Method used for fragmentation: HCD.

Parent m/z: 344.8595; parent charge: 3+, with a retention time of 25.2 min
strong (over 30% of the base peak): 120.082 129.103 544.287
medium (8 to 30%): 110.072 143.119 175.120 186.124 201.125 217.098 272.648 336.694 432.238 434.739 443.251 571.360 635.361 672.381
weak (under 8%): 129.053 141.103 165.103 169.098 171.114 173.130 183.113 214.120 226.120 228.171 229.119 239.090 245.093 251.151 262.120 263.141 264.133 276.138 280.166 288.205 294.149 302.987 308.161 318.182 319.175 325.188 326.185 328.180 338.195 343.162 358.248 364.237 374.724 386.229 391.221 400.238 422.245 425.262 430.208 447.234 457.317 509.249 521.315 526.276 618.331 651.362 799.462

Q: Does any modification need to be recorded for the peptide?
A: The answer is no.

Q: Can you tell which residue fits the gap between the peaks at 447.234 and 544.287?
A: The residue mass of proline (P) is 97.053, which matches the gap of 97.053.

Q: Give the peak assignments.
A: {"175.120": "y1 +R", "319.175": "y3 +GS", "447.234": "y4 +Q", "544.287": "y5 +P", "272.648": "y5++", "672.381": "y6 +K", "336.694": "y6++", "386.229": "y7++ +V", "443.251": "y8++ +N", "262.120": "b2 +FN", "430.208": "y4-NH3", "526.276": "y5-H2O", "264.133": "y5-NH3++", "328.180": "y6-NH3++", "434.739": "y8-NH3++", "245.093": "b2-NH3", "186.124": "internal-NV-CO", "214.120": "internal-NV", "226.120": "internal-PQ", "228.171": "internal-VK", "120.082": "imm F"}

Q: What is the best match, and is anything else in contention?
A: FNVKPQGSR (prob. 0.99)

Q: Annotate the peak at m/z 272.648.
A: m/z 272.648 is labelled y5++, which refers to the last 5 residues (PQGSR), charge 2+.

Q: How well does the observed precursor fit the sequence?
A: Error +5.3 ppm vs. calculated m/z 344.8577.

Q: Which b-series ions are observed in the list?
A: b2.